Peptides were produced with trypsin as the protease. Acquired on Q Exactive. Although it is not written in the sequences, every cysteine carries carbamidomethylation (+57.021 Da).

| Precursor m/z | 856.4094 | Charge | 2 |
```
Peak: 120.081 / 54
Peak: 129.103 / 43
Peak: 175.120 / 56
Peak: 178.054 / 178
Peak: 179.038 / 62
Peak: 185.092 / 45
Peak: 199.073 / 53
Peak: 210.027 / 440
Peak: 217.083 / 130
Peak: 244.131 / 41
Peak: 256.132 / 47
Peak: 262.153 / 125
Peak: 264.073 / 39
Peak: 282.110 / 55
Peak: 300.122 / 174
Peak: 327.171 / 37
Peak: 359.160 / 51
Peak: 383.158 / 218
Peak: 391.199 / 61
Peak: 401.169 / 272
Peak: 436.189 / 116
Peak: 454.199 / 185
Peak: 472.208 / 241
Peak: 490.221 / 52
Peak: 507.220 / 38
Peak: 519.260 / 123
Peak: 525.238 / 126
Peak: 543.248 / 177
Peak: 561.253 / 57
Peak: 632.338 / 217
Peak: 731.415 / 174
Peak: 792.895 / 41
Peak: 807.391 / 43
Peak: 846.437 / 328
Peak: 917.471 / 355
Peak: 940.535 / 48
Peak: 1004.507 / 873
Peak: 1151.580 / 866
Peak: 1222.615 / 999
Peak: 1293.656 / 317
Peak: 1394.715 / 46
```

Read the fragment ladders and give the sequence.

The precursor's neutral mass is 1710.804 Da, given m/z 856.4094 and charge 2+.

y ions read from the C-terminal end; the starting point is water plus a proton (19.018):
y1 175.120: +156.102 = R
y2 262.153: +87.033 = S
y3 391.199: +129.046 = E
y4 519.260: +128.061 = Q
y5 632.338: +113.078 = L/I
y6 731.415: +99.077 = V
y7 846.437: +115.022 = D
y8 917.471: +71.034 = A
y9 1004.507: +87.036 = S
y10 1151.580: +147.073 = F
y11 1222.615: +71.035 = A
y12 1293.656: +71.041 = A
y13 1394.715: +101.059 = T
Subtracting the last y ion from MH+: 317.10 = a stretch of undetermined residues

The b ions, taken from the N-terminus, build up from a proton (1.007):
b2 217.083: +216.076 = a gap that may be D + T, or E + S (this step gives no order)
b? 490.221: +273.138 = a stretch of undetermined residues
b? 561.253: +71.032 = A

Given the precursor mass, the b ion at 217.083 and the y ion at 1394.715 break bonds that are 101.02 apart: T

The steps fix [gap 216.076]TTAAFSADVLQESR, where a mass stands for residues that they leave open. L is written for L/I.

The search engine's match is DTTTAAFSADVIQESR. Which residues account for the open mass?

216.076 = DT (calculated 216.075)
Total: 1710.806 Da calculated, 1710.804 Da from the precursor.

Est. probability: 99%
Interpreted peaks:
y1: 175.120
y2: 262.153
y3: 391.199
y4: 519.260
y5: 632.338
y6: 731.415
y7: 846.437
y8: 917.471
y9: 1004.507
y10: 1151.580
y11: 1222.615
y12: 1293.656
y13: 1394.715
b2: 217.083
b5: 490.221
b6: 561.253
b2-H2O: 199.073
b3-H2O: 300.122
b4-H2O: 401.169
b5-H2O: 472.208
b6-H2O: 543.248
internal TAA: 244.131
F immonium: 120.081